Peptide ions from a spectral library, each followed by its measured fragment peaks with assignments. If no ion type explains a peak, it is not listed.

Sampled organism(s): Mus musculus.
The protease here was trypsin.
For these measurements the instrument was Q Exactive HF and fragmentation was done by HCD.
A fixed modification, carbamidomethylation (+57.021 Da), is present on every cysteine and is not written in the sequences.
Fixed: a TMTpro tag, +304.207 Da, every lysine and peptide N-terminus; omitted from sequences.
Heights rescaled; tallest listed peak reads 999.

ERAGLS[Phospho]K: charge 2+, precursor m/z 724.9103
305.215[145] [cleaved tag] / 434.257[60] [b1] / 451.320[92] [y1] / 459.297[50] [y6-98(2+)] / 520.342[80] [y2-98] /
590.359[109] [b2] / 675.922[999] [prec-98(2+)] / 701.391[43] [b4-17] / 718.418[62] [b4] / 803.507[86] [a5] /
831.502[54] [b5] / 900.522[106] [b6-98]
Probability correct: 98%

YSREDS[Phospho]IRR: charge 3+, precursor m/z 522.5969
136.076[109] [Y immonium] / 157.109[141] [y1-18] / 158.093[112] [y1-17] / 175.119[999] [y1] / 257.167[64] [y4-98(2+)] /
305.215[442] [cleaved tag] / 356.210[88] [b3(2+)] / 468.279[150] [b1] / 478.244[360] [b5(2+)] / 512.755[94] [b6-98(2+)] /
513.329[222] [y4-98]
Probability correct: 99%

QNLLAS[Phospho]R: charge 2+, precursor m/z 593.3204
157.109[80] [y1-18] / 158.092[182] [y1-17] / 175.119[654] [y1] / 244.141[65] [y2-98] / 255.109[130] [y4-17(2+)] /
271.177[71] [y5-98(2+)] / 305.215[123] [cleaved tag] / 315.178[146] [y3-98] / 341.218[64] [int. NLL] / 405.278[57] [a1] /
428.262[114] [y4-98] / 433.273[240] [b1] / 541.346[139] [y5-98] / 544.331[999] [prec-98(2+)] / 547.316[628] [b2] /
632.406[141] [a3] / 655.389[127] [y6-98] / 660.401[453] [b3] / 773.485[165] [b4] / 844.520[49] [b5]
Probability correct: 90%
Other candidates: QNIIAS[Phospho]R (5%)